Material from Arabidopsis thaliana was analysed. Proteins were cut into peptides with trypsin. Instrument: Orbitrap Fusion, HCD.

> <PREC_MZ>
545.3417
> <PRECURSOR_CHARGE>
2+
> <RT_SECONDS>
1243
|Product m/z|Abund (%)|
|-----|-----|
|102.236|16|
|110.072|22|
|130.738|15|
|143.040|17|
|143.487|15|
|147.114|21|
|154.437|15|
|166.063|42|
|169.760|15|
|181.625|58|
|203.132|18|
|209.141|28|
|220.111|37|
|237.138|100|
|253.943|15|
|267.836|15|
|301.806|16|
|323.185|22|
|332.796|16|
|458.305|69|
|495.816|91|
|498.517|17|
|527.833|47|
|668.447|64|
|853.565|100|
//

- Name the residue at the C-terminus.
  K, lysine.

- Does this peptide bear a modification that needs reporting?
  Modifications to report: none.

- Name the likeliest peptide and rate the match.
  * VHGKPLPTIK (99%)

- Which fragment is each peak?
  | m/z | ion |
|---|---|
| 110.072 | immonium H |
| 147.114 | y1 |
| 209.141 | a2 |
| 237.138 | b2 |
| 323.185 | internal HGK |
| 458.305 | y4 |
| 495.816 | y9^2 |
| 668.447 | y6 |
| 853.565 | y8 |

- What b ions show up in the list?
  b2.

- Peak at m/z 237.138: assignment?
  m/z 237.138 is due to b2, that is, the first 2 residues (VH), charge 1+.